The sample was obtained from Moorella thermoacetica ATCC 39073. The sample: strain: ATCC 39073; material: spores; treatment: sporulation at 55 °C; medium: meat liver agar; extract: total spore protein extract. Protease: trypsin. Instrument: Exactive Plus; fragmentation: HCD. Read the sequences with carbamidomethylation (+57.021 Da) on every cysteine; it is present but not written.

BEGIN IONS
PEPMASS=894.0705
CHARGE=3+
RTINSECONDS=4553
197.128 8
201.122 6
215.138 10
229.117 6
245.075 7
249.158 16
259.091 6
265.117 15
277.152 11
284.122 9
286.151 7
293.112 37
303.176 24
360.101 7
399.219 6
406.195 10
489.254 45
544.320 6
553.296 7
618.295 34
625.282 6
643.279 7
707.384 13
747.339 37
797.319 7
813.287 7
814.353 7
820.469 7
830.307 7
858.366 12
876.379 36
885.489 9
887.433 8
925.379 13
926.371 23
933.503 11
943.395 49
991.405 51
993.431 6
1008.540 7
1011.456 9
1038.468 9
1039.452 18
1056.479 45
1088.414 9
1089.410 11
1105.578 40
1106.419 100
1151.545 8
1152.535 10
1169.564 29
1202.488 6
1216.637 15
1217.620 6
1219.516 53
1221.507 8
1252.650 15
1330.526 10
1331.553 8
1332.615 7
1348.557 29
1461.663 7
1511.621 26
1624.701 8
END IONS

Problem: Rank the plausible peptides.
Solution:
1. IGLDEDGNEILYEIDDEEEWQR [almost certain]

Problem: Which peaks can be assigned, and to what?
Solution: 201.122 is LD-CO internal | 229.117 is LD internal | 245.075 is DE internal | 249.158 is LY-CO internal | 259.091 is EE internal | 265.117 is YE-CO internal | 277.152 is LY internal | 286.151 is y(2)-NH3 | 293.112 is YE internal | 303.176 is y(2) | 360.101 is DED internal | 399.219 is b(4) | 406.195 is LYE internal | 489.254 is y(3) | 618.295 is y(4) | 625.282 is b(6)-H2O | 747.339 is y(5) | 797.319 is b(8)-NH3 | 814.353 is b(8) | 858.366 is y(6)-H2O | 876.379 is y(6) | 925.379 is b(9)-H2O | 926.371 is b(9)-NH3 | 943.395 is b(9) | 991.405 is y(7) | 1038.468 is b(10)-H2O | 1039.452 is b(10)-NH3 | 1056.479 is b(10) | 1088.414 is y(8)-H2O | 1089.410 is y(8)-NH3 | 1151.545 is b(11)-H2O | 1152.535 is b(11)-NH3 | 1169.564 is b(11) | 1202.488 is y(9)-NH3 | 1219.516 is y(9) | 1332.615 is b(12) | 1348.557 is y(10) | 1461.663 is b(13) | 1511.621 is y(11) | 1624.701 is y(12)

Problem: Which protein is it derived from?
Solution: Uncharacterized protein (Moth_1639, Q2RHZ8), residues 67 to 88; the same sequence is also encoded elsewhere (other genes: 1).

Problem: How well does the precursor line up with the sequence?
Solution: Since the calculated m/z is 894.0681, the error works out to +2.7 ppm.